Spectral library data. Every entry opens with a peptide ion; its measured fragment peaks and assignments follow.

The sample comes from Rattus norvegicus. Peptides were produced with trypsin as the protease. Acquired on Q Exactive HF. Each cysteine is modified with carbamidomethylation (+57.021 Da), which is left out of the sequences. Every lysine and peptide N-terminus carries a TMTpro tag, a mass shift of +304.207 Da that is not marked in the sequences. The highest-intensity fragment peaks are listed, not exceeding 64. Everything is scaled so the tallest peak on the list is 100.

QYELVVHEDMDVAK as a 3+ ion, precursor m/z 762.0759
110.071 : 86 <Imm-H>, 120.081 : 6, 136.076 : 5 <Imm-Y>, 159.092 : 6, 175.119 : 4, 230.170 : 11
232.177 : 7, 237.135 : 7 <internal VH>, 239.114 : 4 <internal HE-CO>, 267.109 : 10 <internal HE>, 305.214 : 12 <cleaved tag>, 323.225 : 12
348.257 : 5, 366.177 : 4 <internal VHE>, 382.136 : 11 <internal HED>, 388.289 : 7, 433.273 : 17 <b1>, 451.320 : 40 <y1>
481.204 : 4 <internal VHED>, 522.357 : 43 <y2>, 548.301 : 4, 596.336 : 13 <b2>, 621.425 : 27 <y3>, 628.203 : 14
667.395 : 6, 679.339 : 9, 697.385 : 4 <a3>, 724.378 : 4, 725.379 : 68 <b3>, 727.271 : 11
736.453 : 24 <y4>, 810.468 : 7 <a4>, 826.339 : 4, 837.460 : 6, 838.463 : 100 <b4>, 867.493 : 19 <y5>
909.536 : 9 <a5>, 936.530 : 5, 937.531 : 99 <b5>, 961.469 : 7, 982.520 : 32 <y6>, 1008.606 : 4 <a6>
1036.600 : 79 <b6>, 1062.542 : 9, 1063.042 : 16, 1088.486 : 9, 1093.555 : 6 <y7-H2O>, 1111.563 : 29 <y7>
1142.566 : 4, 1173.658 : 18 <b7>, 1230.609 : 4 <y8-H2O>, 1248.621 : 46 <y8>, 1302.701 : 16 <b8>, 1347.691 : 12 <y9>
1417.729 : 43 <b9>, 1503.660 : 6, 1548.767 : 5 <b10>, 1663.795 : 51 <b11>, 1762.867 : 8 <b12>, 1833.899 : 5 <b13>
2109.067 : 5, 2283.209 : 12, 2284.075 : 18, 2580.324 : 8
Estimated probability: 0.99